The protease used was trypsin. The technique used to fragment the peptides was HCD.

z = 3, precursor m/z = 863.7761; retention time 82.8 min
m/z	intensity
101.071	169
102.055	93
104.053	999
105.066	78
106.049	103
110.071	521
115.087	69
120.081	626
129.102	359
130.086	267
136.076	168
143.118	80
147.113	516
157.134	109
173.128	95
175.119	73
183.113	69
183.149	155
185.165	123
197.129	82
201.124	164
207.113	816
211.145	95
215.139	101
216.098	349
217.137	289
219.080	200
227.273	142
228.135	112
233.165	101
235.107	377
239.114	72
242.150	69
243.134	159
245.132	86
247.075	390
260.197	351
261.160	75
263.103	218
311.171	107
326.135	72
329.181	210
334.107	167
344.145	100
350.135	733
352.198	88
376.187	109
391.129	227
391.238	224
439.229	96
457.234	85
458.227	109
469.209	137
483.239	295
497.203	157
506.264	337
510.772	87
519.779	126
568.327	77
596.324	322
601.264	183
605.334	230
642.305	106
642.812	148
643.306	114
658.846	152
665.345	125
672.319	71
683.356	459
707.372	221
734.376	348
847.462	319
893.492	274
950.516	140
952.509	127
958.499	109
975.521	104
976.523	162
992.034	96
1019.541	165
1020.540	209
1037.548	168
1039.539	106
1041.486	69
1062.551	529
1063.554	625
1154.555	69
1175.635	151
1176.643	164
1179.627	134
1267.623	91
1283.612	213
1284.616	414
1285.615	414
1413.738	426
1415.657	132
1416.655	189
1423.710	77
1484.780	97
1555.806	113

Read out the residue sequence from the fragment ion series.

The neutral mass is 2588.306 Da for the 3+ precursor at m/z 863.7761.

The y series goes from the C-terminus, and its starting value is water plus a proton (19.018):
y1 147.113: +128.095 = K
y2 260.197: +113.084 = L/I
y3 391.238: +131.041 = M
y4 506.264: +115.026 = D
y5 605.334: +99.070 = V
y6 734.376: +129.042 = E
y7 847.462: +113.086 = L/I
y8 975.521: +128.059 = Q
y9 1062.551: +87.030 = S
y10 1175.635: +113.084 = L/I
Remainder from the last y ion to MH+: 1413.68 = an open gap

Beginning at a proton (1.007), read the b ions from the N-terminus:
b2 245.132: +244.125 = maybe F + P, or L/I + M; order not shown
b4 483.239: +238.107 = maybe H + T; order not shown
b5 596.324: +113.085 = L/I
b6 683.356: +87.032 = S
b8 893.492: +210.136 = maybe L/I + P; order not shown
b9 950.516: +57.024 = G
b10 1037.548: +87.032 = S
b12 1283.612: +246.064 = maybe D + M; order not shown

The complement of y 1175.635 lies 131.07 from b 1283.612: M

Combined: [244.125 Da][238.107 Da]LS[210.136 Da]GS[246.064 Da]MLSQLEVDMLK. These steps give only the mass of each gap. Any L could be I.

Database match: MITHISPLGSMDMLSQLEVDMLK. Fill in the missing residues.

244.125: MI, 244.125 by calculation
238.107: TH, 238.107 by calculation
210.136: PL, 210.137 by calculation
246.064: MD, 246.067 by calculation
The whole peptide comes to 2588.272 Da, against 2588.306 measured.

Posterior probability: 90%
Fragment annotation:
| m/z | ion |
|---|---|
| 147.113 | y1 |
| 260.197 | y2 |
| 391.238 | y3 |
| 506.264 | y4 |
| 605.334 | y5 |
| 734.376 | y6 |
| 847.462 | y7 |
| 975.521 | y8 |
| 1062.551 | y9 |
| 1175.635 | y10 |
| 245.132 | b2 |
| 483.239 | b4 |
| 596.324 | b5 |
| 683.356 | b6 |
| 893.492 | b8 |
| 950.516 | b9 |
| 1037.548 | b10 |
| 1283.612 | b12 |
| 642.305 | b12++ |
| 129.102 | y1-H2O |
| 130.086 | y1-NH3 |
| 958.499 | y8-NH3 |
| 665.345 | b6-H2O |
| 1019.541 | b10-H2O |
| 217.137 | a2 |
| 568.327 | a5 |
| 311.171 | int. LSQ-H2O |
| 326.135 | int. EVD-H2O |
| 329.181 | int. LSQ |
| 334.107 | int. SMD |
| 344.145 | int. EVD |
| 352.198 | int. ITH |
| 391.129 | int. GSMD |
| 439.229 | int. THIS |
| 458.227 | int. SQLE |
| 601.264 | int. PLGSMD |
| 101.071 | imm. Q |
| 102.055 | imm. E |
| 104.053 | imm. M |
| 110.071 | imm. H |
| 642.812 | b12++ isotope |
| 1020.540 | b10-H2O isotope |
| 1063.554 | y9 isotope |
| 1176.643 | y10 isotope |